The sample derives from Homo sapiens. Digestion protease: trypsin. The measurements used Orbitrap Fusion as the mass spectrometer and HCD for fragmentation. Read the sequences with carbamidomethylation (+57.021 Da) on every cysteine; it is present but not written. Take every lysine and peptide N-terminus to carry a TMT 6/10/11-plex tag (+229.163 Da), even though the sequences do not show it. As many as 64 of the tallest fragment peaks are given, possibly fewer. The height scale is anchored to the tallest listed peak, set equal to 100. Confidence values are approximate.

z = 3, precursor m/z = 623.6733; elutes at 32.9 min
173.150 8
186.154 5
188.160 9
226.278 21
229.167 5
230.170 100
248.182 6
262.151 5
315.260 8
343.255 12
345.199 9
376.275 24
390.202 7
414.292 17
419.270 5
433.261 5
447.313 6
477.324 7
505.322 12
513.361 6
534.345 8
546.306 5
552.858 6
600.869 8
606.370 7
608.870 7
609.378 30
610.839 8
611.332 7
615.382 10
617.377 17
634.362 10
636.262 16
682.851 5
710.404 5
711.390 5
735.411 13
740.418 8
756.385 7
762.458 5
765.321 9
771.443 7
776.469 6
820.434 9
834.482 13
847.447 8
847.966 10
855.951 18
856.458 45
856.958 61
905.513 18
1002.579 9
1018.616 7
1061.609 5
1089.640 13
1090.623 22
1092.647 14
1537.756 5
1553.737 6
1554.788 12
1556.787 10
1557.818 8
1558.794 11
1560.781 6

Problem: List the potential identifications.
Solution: CMDEIKEEK
Reliability: 0.99
Other possibilities: none

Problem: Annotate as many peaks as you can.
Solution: cleaved tag 230.170; y1 376.275; y6(2+) 617.377; b3 636.262; y2 505.322; y3 634.362; b4 765.321; y8(2+) 740.418; b1 390.202; y6-17(2+) 608.870; y5(2+) 552.858; b7(2+) 682.851

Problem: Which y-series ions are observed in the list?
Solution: y1, y2, y3, y5, y6 and y8.

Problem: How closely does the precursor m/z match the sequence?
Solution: The m/z should be 623.6737 in theory, so the error is -0.6 ppm.

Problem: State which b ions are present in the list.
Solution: b1, b3, b4 and b7.